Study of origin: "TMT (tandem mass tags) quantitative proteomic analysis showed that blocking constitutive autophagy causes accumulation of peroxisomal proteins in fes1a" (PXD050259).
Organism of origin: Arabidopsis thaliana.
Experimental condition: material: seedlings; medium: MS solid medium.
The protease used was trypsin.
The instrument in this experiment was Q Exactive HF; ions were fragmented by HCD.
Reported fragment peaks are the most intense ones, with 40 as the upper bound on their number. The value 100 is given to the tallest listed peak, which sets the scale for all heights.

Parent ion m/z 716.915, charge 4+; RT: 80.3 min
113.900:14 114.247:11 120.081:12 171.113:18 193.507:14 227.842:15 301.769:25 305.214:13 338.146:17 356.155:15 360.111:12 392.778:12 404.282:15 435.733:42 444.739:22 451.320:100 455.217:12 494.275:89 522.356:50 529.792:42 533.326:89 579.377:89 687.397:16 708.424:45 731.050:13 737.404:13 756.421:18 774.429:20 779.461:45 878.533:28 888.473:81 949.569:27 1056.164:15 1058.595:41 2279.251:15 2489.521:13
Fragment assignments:
451.320 y1+
522.356 y2+
579.377 y3+
708.424 y4+
779.461 y5+
878.533 y6+
949.569 y7+
404.282 b1+
533.326 b2+
687.397 b4+
774.429 b5+
888.473 b6+
1058.595 b8+
756.421 b5-H2O+
171.113 int(VA)
356.155 int(PGSN)
120.081 Imm-F
305.214 intact tag
Putative IDs:
1. (+304.21)-VEPGSNVAIFGLGTVGLAVAEGAK(+304.21), 99%
Modified residues: a TMTpro tag on the N-terminus and a TMTpro tag on K24 | Chemical formula: C117[13C]14H216N28[15N]4O38 | Calculated monoisotopic mass: 2863.6304 Da | Backbone bonds with an ion: 13 of 23 | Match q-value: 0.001 | Observed mass: 2863.631 Da | Order not shown by the fragments: P3-G4, V7-A8, I9-L17